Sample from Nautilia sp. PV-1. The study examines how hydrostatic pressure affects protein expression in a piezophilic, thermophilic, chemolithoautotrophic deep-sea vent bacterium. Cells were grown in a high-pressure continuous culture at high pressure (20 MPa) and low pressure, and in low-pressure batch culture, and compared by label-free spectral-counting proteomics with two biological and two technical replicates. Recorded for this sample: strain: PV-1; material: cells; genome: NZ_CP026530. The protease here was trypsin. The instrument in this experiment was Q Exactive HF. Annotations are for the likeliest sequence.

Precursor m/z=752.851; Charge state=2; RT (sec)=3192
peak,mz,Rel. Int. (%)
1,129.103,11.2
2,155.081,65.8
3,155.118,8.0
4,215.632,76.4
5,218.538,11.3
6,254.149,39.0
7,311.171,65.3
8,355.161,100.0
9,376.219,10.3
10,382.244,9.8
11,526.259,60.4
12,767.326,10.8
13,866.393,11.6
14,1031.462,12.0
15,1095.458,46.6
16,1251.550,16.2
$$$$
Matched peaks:
| m/z | ion |
|---|---|
| 376.219 | y4 |
| 767.326 | y7 +DM(+15.99)E |
| 866.393 | y8 +V |
| 1095.458 | y10 +DN |
| 1251.550 | y12 +GV |
| 155.081 | b2 +(+26.02)-AG |
| 254.149 | b3 +V |
| 311.171 | b4 +G |
| 129.103 | y1-H2O |
| 1031.462 | y10-CH4SO |
Proposed sequence: (+26.02)-AGVGVDNVDM(+15.99)EAASK
Confidence: 0.90
Modified residues: an acetaldehyde adduct on the N-terminus and oxidation on M10
Monoisotopic mass: 1503.6875 Da
Share of listed intensity explained: 52%
Bond coverage: 7 of 14
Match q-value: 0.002
Protein: D-3-phosphoglycerate dehydrogenase (serA, B9L9K8)
Protein positions: 71-85
Residues the ladder does not order: A1-G2, D6-N7, D9-E11, A12-K15